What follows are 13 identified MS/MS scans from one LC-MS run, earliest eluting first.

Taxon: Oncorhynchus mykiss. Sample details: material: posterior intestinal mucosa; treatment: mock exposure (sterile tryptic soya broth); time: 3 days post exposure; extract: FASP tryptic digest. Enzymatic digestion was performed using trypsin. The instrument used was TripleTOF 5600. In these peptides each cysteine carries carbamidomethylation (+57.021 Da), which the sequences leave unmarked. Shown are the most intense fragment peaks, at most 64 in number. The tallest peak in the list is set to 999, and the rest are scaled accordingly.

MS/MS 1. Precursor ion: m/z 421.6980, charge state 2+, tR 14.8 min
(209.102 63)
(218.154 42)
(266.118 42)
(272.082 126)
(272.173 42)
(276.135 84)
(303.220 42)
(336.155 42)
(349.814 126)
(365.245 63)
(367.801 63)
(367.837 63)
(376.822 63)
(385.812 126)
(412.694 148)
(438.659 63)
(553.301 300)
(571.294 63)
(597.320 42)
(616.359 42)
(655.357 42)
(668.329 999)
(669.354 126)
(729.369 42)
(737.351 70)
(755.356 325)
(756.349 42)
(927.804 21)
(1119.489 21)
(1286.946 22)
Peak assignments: {"218.15": "y2", "336.16": "STF internal", "412.69": "precursor-H2O++", "553.30": "y5", "668.33": "y6", "737.35": "y7-H2O", "755.36": "y7"}
Leading candidate: SSDSTFAK
Reliability: 99%
Also possible: none close

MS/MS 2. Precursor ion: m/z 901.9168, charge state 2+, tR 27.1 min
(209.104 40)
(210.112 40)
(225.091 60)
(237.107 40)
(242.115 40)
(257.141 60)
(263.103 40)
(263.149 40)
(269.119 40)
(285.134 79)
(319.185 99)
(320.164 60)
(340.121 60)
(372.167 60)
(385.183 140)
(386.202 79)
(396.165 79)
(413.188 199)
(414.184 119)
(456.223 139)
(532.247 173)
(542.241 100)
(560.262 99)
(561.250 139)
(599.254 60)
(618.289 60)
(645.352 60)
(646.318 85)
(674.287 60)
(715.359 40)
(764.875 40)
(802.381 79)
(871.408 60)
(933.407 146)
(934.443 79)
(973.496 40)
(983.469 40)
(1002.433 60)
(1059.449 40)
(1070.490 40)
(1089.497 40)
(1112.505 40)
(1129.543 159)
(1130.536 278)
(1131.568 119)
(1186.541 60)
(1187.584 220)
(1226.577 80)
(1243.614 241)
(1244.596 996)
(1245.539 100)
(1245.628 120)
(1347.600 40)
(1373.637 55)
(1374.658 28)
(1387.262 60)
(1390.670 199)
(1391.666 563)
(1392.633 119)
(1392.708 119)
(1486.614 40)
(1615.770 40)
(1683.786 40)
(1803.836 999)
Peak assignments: {"456.22": "y4", "542.24": "b5-H2O", "599.25": "b6-H2O", "674.29": "b7", "715.36": "y7", "802.38": "y8", "933.41": "y9", "1070.49": "b11-H2O", "1112.51": "y11-NH3", "1129.54": "y11", "1186.54": "y12", "1226.58": "y13-NH3", "1347.60": "b14", "1373.64": "y14-NH3", "1390.67": "y14", "1683.79": "y17-H2O"}
Leading candidate: TSSHFGGPVMSSTAHGSR
Reliability: 90%
Also possible: none close

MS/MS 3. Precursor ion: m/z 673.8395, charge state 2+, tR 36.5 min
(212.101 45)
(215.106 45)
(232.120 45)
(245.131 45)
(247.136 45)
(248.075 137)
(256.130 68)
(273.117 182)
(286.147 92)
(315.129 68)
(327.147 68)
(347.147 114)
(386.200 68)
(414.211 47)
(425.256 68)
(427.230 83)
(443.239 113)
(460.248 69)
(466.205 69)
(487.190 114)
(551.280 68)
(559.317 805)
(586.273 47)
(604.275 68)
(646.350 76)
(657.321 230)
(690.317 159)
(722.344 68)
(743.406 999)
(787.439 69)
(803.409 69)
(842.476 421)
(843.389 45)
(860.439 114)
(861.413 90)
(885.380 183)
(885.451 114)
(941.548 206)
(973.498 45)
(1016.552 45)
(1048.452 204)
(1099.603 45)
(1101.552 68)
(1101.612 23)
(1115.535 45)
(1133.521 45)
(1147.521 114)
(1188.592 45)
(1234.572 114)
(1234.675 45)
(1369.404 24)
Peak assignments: {"273.12": "ANS internal", "386.20": "ANSI internal", "487.19": "b5-H2O", "551.28": "y10++", "586.27": "b6-H2O", "604.28": "b6", "646.35": "y6", "743.41": "y7", "842.48": "y8", "941.55": "y9", "1101.55": "y10", "1188.59": "y11"}
Leading candidate: SASCVVPNANSIK
Reliability: 99%
Also possible: none close

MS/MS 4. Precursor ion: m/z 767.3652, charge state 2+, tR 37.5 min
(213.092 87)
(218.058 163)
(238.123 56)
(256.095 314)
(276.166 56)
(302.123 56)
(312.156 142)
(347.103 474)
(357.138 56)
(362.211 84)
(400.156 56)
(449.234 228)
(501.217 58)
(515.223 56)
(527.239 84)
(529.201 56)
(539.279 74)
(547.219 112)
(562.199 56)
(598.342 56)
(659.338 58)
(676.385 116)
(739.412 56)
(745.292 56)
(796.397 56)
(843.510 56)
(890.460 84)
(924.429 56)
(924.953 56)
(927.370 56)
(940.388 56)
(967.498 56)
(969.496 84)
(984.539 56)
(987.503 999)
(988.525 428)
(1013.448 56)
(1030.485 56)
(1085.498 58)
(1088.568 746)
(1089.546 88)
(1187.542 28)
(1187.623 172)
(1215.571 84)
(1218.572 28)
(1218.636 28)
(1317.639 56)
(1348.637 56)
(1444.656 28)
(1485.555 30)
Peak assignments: {"218.06": "b2", "312.16": "PDV internal", "347.10": "b3", "449.23": "y4", "529.20": "b5-H2O", "547.22": "b5", "659.34": "y6-NH3", "890.46": "y8", "969.50": "y9-H2O", "987.50": "y9", "1085.50": "b10", "1088.57": "y10", "1187.62": "y11"}
Leading candidate: GCEVTPDVNISSQK
Reliability: 90%
Also possible: none close

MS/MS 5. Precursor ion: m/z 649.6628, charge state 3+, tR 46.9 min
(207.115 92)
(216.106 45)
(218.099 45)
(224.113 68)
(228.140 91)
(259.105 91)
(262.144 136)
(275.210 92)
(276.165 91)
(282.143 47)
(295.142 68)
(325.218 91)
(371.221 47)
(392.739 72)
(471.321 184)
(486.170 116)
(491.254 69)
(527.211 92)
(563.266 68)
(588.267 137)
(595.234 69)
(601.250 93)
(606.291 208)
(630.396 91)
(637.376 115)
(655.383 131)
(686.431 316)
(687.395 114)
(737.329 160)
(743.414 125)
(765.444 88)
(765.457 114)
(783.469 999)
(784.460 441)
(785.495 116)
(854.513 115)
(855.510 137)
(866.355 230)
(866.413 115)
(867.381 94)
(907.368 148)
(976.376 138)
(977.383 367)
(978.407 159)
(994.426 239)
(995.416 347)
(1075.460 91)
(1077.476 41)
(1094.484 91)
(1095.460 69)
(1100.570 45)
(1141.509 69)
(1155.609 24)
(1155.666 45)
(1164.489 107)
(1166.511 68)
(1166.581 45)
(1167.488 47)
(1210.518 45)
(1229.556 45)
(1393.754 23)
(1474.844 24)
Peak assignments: {"207.12": "a2", "275.21": "y2", "471.32": "y4", "588.27": "b5-H2O", "686.43": "y7", "765.46": "y8-H2O", "783.47": "y8", "854.51": "y9", "907.37": "b7", "976.38": "b8-H2O", "1075.46": "b9-H2O", "1164.49": "b10"}
Leading candidate: AYFSHWDSVAPGSAPVKK
Reliability: 90%
Also possible: none close

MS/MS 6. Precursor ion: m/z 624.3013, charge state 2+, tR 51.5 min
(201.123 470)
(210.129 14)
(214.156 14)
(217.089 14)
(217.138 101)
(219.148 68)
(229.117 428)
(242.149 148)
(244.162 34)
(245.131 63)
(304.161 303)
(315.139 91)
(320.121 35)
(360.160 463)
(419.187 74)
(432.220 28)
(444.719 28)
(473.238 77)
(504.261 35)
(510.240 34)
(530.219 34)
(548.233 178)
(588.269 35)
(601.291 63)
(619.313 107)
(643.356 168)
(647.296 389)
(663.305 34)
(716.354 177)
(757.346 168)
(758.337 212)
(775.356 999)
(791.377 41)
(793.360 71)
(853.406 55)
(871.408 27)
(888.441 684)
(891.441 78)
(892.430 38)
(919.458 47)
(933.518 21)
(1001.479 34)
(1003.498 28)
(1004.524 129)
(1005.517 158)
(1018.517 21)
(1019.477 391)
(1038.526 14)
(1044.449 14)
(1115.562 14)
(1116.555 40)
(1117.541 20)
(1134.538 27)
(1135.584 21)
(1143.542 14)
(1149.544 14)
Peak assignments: {"201.12": "a2", "214.16": "IQ-CO internal", "217.14": "LM-CO internal", "229.12": "b2", "242.15": "IQ internal", "245.13": "LM internal", "304.16": "y2", "360.16": "b3", "419.19": "y3", "444.72": "y7++", "473.24": "b4", "510.24": "y8++", "530.22": "y4-H2O", "548.23": "y4", "601.29": "b5", "647.30": "y5", "757.35": "y6-H2O", "758.34": "y6-NH3", "775.36": "y6", "871.41": "y7-NH3", "888.44": "y7", "1001.48": "y8-H2O", "1019.48": "y8"}
Leading candidate: DLMIQVEDER
Reliability: 99%
Also possible: none close

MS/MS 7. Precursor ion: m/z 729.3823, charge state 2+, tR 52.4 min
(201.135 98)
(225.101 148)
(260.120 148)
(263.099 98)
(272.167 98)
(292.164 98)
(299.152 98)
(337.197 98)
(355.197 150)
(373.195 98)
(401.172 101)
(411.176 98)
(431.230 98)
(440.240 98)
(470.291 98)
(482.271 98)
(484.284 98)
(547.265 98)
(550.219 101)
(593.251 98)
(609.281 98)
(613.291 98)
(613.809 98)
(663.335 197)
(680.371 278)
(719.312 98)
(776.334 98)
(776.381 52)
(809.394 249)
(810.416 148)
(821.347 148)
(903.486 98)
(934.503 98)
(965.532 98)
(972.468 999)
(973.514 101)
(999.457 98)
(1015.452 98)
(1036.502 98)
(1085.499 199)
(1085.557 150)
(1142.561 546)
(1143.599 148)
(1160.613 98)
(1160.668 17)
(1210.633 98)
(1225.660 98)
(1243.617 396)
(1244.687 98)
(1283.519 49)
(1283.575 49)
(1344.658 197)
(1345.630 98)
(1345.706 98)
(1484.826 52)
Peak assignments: {"292.16": "y2-H2O", "355.20": "b4-H2O", "613.81": "y10-NH3++", "663.34": "y5-NH3", "680.37": "y5", "809.39": "y6", "972.47": "y7", "1085.56": "y8", "1142.56": "y9", "1243.62": "y10", "1344.66": "y11"}
Leading candidate: ITTGLYEQELYK
Reliability: 99%
Also possible: none close

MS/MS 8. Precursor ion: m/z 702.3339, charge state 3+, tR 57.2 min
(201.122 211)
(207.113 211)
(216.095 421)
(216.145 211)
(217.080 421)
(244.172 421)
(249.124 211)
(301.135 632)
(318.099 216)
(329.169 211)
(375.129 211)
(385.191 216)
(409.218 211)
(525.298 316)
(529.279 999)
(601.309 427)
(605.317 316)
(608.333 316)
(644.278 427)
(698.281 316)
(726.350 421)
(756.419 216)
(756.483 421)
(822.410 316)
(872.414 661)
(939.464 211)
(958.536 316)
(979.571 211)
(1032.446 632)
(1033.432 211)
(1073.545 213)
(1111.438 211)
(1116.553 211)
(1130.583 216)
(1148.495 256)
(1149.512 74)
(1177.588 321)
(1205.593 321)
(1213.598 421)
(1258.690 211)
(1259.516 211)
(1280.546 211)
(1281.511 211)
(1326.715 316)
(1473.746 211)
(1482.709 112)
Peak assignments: {"301.14": "b2", "529.28": "y4", "726.35": "b6", "872.41": "y7", "1032.45": "y8", "1073.55": "b9", "1280.55": "y10"}
Leading candidate: HYPINTVTFCDIDPQER
Reliability: 90%
Also possible: none close

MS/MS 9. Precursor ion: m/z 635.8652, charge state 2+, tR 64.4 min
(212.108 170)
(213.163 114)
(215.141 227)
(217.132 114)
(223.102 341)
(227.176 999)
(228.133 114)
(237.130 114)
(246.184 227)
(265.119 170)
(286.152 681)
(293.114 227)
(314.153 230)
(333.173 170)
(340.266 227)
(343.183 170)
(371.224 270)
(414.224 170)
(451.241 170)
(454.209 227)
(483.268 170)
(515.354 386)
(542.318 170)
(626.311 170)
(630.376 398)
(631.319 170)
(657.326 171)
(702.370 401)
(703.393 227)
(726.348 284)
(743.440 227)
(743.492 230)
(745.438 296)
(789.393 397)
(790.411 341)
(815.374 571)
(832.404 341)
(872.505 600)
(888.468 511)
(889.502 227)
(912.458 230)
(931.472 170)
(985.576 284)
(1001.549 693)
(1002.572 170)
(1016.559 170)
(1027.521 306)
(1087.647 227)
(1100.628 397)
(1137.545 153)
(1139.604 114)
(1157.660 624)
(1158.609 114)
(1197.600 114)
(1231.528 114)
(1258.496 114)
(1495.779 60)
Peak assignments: {"246.18": "y2", "515.35": "y5", "630.38": "y6", "872.51": "y8", "912.46": "b9", "985.58": "y9", "1100.63": "y10", "1157.66": "y11"}
Leading candidate: IGDIELDVGIVK
Reliability: 99%
Also possible: none close

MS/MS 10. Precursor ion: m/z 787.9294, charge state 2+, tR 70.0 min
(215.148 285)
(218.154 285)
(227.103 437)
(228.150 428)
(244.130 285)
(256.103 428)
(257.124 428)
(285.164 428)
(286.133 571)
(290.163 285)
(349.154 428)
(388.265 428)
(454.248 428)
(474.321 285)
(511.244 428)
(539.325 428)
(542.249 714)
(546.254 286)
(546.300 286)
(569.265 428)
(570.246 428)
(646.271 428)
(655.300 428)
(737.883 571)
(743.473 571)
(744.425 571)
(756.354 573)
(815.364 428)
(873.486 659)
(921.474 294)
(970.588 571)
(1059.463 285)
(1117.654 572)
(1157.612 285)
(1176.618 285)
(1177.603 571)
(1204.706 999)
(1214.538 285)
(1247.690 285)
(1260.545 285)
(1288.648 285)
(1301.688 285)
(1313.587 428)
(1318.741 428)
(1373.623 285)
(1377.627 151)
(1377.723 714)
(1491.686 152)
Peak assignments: {"257.12": "b3", "743.47": "y7", "815.36": "b8-NH3", "970.59": "y9", "1117.65": "y10", "1204.71": "y11", "1301.69": "y12-NH3", "1318.74": "y12"}
Leading candidate: AGQNSFNLELIVAAK
Reliability: 90%
Also possible: none close

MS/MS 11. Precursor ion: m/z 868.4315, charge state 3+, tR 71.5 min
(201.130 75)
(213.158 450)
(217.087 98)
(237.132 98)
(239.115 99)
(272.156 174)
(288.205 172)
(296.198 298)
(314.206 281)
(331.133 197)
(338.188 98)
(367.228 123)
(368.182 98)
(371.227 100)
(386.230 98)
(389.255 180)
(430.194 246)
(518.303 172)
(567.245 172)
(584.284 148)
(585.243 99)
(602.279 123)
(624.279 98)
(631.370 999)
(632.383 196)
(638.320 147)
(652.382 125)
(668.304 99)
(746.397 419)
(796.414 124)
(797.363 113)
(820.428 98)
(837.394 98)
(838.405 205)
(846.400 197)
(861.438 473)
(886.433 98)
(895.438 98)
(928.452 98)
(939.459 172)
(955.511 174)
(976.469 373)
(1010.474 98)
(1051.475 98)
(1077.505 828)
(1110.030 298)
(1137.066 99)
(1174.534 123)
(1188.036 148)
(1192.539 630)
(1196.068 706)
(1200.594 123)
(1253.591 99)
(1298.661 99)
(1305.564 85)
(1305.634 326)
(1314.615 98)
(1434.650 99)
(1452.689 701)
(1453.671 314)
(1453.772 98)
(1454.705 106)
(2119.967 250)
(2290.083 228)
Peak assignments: {"213.16": "b2", "239.12": "HT internal", "288.21": "y2", "296.20": "b3-H2O", "314.21": "b3", "367.23": "b4-H2O", "389.26": "y3", "430.19": "VTND internal", "518.30": "y4", "631.37": "y5", "746.40": "y6", "796.41": "b8-H2O", "837.39": "y14-NH3++", "861.44": "y7", "886.43": "y15-H2O++", "895.44": "y15++", "976.47": "y8", "1051.48": "y18-H2O++", "1077.51": "y9", "1110.03": "y19++", "1174.53": "y10-H2O", "1192.54": "y10", "1196.07": "y21++", "1298.66": "b12", "1305.63": "y11", "1434.65": "y12-H2O", "1452.69": "y12", "2119.97": "y18", "2290.08": "y20"}
Leading candidate: VITAVTNDVHTFIDTDDDLETLR
Reliability: 99%
Also possible: none close

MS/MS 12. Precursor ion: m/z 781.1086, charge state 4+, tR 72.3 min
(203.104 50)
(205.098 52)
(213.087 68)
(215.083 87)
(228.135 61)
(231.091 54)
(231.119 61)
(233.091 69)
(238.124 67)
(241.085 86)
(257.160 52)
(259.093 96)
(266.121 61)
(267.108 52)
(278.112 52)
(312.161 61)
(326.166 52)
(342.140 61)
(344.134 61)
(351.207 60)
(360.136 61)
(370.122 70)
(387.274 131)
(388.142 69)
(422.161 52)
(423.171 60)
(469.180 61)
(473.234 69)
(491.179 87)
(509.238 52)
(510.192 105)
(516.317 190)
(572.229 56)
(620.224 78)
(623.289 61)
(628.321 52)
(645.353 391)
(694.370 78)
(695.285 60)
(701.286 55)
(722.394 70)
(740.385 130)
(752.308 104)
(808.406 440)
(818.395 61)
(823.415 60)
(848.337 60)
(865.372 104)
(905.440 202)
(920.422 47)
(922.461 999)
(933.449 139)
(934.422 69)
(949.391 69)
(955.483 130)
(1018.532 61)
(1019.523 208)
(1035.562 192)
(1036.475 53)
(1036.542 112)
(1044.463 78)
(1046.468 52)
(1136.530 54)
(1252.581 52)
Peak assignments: {"205.10": "a2", "215.08": "b2-H2O", "228.14": "IN internal", "233.09": "b2", "257.16": "y2-NH3", "259.09": "EE internal", "267.11": "HE internal", "278.11": "NY internal", "344.13": "b3-H2O", "387.27": "y3", "491.18": "b4", "516.32": "y4", "620.22": "b5", "628.32": "y5-NH3", "645.35": "y5", "701.29": "b6-H2O", "808.41": "y6", "848.34": "b7", "905.44": "y7-NH3", "922.46": "y7", "949.39": "b8", "1018.53": "y8-NH3", "1035.56": "y8", "1044.46": "b9-H2O", "1252.58": "y10"}
Leading candidate: MTEEEVETLLAGHEDANGCINYEELVR
Reliability: 90%
Also possible: none close

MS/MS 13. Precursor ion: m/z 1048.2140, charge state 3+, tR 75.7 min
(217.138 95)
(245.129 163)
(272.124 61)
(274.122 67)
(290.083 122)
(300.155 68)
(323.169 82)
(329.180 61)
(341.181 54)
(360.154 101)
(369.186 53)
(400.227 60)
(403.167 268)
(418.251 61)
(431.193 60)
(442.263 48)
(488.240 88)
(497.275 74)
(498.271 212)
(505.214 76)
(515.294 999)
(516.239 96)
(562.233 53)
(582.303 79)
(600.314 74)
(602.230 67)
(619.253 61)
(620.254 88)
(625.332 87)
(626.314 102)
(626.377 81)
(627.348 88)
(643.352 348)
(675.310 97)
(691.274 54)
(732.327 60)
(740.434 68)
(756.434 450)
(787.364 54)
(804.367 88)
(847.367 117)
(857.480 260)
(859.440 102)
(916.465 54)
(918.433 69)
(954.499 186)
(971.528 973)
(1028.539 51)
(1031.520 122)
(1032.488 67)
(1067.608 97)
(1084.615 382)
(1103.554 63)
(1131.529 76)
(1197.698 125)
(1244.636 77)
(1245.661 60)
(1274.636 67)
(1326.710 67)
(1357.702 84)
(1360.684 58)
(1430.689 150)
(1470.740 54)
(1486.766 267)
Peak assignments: {"245.13": "PF internal", "272.12": "DGV internal", "274.12": "LC internal", "290.08": "CE internal", "300.16": "b3", "329.18": "INT internal", "341.18": "PGSV internal", "360.15": "DPF internal", "400.23": "y4-H2O", "403.17": "LCE internal", "431.19": "ADPF internal", "442.26": "LINT internal", "497.28": "y5-H2O", "498.27": "y5-NH3", "505.21": "PFME internal", "515.29": "y5", "619.25": "PFMEN internal", "625.33": "y6-H2O", "626.31": "y6-NH3", "643.35": "y6", "675.31": "b6", "756.43": "y7", "804.37": "b7", "857.48": "y8", "954.50": "y9-NH3", "971.53": "y9", "1084.62": "y10", "1197.70": "y11", "1430.69": "b13", "1470.74": "y26-H2O++", "1486.77": "y13"}
Leading candidate: IADPFMENLKDGVILCELINTLQPGSVR
Reliability: 90%
Also possible: none close